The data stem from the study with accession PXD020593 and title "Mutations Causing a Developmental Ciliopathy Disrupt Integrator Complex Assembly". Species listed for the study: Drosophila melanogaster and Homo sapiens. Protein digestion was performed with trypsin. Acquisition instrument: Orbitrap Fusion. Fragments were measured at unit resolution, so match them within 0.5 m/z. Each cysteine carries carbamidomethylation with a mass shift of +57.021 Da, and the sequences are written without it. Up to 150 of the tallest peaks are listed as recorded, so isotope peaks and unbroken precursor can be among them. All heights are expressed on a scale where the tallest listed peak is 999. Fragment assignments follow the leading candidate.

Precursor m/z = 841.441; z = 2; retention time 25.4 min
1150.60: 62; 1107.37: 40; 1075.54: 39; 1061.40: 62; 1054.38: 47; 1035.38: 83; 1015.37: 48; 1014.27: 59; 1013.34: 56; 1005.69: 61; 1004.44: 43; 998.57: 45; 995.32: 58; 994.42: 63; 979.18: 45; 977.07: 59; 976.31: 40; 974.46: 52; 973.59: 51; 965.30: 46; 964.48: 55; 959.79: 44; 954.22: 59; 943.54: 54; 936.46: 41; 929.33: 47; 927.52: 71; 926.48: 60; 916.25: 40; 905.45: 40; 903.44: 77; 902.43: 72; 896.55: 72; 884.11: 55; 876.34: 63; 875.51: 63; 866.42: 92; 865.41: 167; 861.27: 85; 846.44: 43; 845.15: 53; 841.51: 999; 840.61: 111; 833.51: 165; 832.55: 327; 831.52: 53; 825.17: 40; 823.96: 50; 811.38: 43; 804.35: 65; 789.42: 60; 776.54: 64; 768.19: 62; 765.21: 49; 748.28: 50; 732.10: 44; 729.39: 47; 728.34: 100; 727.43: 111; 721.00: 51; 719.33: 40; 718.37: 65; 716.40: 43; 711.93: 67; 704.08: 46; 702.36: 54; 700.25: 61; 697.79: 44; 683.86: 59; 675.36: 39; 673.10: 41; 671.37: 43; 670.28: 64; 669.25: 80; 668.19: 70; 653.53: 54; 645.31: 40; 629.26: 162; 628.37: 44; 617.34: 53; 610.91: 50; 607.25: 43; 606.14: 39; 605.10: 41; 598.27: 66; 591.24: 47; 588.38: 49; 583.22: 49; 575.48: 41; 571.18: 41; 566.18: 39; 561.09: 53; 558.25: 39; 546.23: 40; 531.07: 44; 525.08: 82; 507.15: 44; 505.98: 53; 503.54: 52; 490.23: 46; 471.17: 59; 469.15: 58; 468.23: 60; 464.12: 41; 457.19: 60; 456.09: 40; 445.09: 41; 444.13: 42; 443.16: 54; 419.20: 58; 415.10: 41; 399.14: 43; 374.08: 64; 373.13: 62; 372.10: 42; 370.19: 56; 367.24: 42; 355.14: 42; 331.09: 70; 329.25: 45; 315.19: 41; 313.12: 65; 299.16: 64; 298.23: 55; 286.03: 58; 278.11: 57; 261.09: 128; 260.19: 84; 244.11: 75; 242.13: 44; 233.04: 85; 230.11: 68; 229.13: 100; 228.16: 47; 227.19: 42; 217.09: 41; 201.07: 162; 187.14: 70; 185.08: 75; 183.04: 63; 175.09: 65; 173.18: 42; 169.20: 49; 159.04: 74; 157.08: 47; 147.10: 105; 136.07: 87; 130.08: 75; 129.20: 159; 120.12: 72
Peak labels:
ion	m/z
y1	147.10
y2	260.19
y3	373.13
y5	558.25
y6	629.26
y8	865.41
y9	964.48
y11	1150.60
y14++	727.43
b2	229.13
b9	954.22
b7-H2O	700.25
a2	201.07
b10-H2O or y10	1035.38
parent-H2O++	832.55
y8 13C	866.42
Putative peptide: EVSSEDAVHVAANLLK
Confidence in the match: 99%
Molecular formula: C72H120N20O26
Theoretical neutral mass: 1680.8683 Da
Explained intensity: 17%
Backbone bonds with an ion: 10 of 15
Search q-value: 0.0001
Taxon: Drosophila melanogaster
Observed mass: 1680.867 Da